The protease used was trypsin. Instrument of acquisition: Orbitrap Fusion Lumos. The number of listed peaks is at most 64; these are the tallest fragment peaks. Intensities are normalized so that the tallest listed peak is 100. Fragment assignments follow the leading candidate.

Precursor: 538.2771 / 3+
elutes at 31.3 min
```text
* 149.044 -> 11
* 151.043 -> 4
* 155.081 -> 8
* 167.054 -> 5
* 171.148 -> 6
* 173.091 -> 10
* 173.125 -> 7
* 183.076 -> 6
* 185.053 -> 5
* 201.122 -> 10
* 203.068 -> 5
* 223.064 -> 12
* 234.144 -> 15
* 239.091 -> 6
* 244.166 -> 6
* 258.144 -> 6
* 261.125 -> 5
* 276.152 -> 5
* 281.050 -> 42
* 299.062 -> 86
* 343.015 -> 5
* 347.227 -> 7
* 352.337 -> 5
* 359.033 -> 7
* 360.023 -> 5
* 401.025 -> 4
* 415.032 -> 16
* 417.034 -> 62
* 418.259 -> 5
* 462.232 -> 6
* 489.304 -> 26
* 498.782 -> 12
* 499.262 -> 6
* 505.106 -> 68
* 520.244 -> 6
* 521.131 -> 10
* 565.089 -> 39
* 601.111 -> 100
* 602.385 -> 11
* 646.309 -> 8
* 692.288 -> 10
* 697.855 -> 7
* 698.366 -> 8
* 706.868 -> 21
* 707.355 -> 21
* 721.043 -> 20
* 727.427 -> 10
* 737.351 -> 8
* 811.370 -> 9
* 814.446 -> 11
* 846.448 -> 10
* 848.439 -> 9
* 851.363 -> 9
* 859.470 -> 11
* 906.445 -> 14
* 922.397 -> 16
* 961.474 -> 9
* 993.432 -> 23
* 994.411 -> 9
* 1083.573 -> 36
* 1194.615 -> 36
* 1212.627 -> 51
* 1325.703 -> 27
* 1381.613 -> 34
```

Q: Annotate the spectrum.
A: 173.091 [a2] | 183.076 [b2-H2O] | 201.122 [y4-NH3++] | 234.144 [y2] | 347.227 [y3] | 418.259 [y4] | 489.304 [y5] | 498.782 [y10++] | 602.385 [y6] | 697.855 [y14-H2O++] | 698.366 [y14-NH3++] | 706.868 [y14++] | 727.427 [y8-NH3] | 851.363 [b8-H2O] | 922.397 [b9-H2O] | 993.432 [b10-H2O] | 1083.573 [y11] | 1194.615 [y12-H2O] | 1212.627 [y12] | 1325.703 [y13]

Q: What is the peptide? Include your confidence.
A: EASLESHDAAIAAISK
Confidence: confident, 99%

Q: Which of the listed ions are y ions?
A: y2, y3, y4, y5, y6, y10, y11, y12, y13 and y14.